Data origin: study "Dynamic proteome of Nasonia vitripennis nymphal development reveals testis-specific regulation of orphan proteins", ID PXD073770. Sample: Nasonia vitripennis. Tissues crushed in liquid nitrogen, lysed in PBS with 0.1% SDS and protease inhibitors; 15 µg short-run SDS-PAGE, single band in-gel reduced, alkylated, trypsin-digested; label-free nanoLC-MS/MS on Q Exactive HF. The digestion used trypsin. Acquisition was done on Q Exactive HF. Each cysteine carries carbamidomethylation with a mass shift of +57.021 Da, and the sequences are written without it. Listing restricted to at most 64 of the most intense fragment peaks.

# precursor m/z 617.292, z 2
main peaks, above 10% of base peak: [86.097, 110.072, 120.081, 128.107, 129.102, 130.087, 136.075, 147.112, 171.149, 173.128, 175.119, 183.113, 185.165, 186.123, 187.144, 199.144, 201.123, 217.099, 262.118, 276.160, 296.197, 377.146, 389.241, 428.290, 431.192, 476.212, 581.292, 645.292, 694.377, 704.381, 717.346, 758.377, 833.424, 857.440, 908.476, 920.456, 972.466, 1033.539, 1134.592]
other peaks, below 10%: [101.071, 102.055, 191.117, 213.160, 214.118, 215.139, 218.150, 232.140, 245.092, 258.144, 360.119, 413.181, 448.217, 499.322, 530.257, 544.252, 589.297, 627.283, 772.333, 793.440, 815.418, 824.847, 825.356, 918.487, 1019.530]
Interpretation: FNDVITSM[Oxidation]YK
Estimated confidence: very likely, 90%
Other contenders: none
Protein match: Uncharacterized protein (A0A7M7HIQ2)
Protein's organism: Nasonia vitripennis
Residues the ladder does not order: F1-N2, S7-Y9
Peak labels:
mz,ion
86.097,L/I immonium
120.081,F immonium
377.146,b3
758.377,y6
129.102,y1-H2O
645.292,y5
147.112,y1
136.075,Y immonium
262.118,b2
694.377,y6-CH4SO
581.292,y5-CH4SO
972.466,y8
130.087,y1-NH3
857.440,y7
908.476,y8-CH4SO
476.212,b4
589.297,b5
360.119,b3-NH3
448.217,a4
544.252,y4
245.092,b2-NH3
793.440,y7-CH4SO
627.283,y5-H2O
Apparently also in the isolation window: VTISETDVIEK [z=2] - b2 201.123, y3 389.241, y6 704.381, y7 833.424, y8 920.456, y9 1033.539, y10 1134.592